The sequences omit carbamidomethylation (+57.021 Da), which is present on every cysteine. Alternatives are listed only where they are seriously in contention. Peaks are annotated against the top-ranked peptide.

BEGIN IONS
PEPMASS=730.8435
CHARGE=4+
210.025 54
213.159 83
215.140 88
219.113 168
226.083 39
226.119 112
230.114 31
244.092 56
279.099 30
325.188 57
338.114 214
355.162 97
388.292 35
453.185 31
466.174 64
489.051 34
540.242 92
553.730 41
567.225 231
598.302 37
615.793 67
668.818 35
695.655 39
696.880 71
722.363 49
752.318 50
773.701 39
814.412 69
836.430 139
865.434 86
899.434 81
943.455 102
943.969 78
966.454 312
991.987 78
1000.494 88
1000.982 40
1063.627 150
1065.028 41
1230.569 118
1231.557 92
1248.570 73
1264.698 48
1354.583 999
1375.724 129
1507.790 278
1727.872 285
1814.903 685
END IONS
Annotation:
  1814.903 y16
  1727.872 y15
  1507.790 y13
  567.225 b4
  338.114 b2
  1063.627 y9
  1375.724 y12-NH3
  226.119 PQ internal
  355.162 PQE internal
  540.242 PQENA internal
  1000.494 y18^2+
  899.434 y16-NH3^2+
  991.987 y18-NH3^2+
  696.880 y12^2+
  466.174 b3
  325.188 PIN internal
  244.092 EN internal
  1264.698 y11
  1065.028 y19^2+
  226.083 EN-H2O internal
  388.292 y3
  230.114 QT internal
  279.099 YD internal
Suggested sequence: (+43.01)-YMQTPQENASGYDQNSPINHVDKLK
Reliability: favoured
Neutral mass: 2919.345 Da

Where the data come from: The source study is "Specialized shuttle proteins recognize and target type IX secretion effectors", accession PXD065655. The material is from Flavobacterium johnsoniae. Sample details: strain: CJ1827 (streptomycin-resistant derivative of ATCC 17061); material: cell lysate; medium: Casitone Yeast Extract (CYE); extract: anti-GFP co-immunoprecipitation after DSSO cross-linking. Proteins were cut into peptides with trypsin. MS used: Q Exactive Plus. Processing: isotope clusters collapsed and converted to charge 1; other peaks left as measured.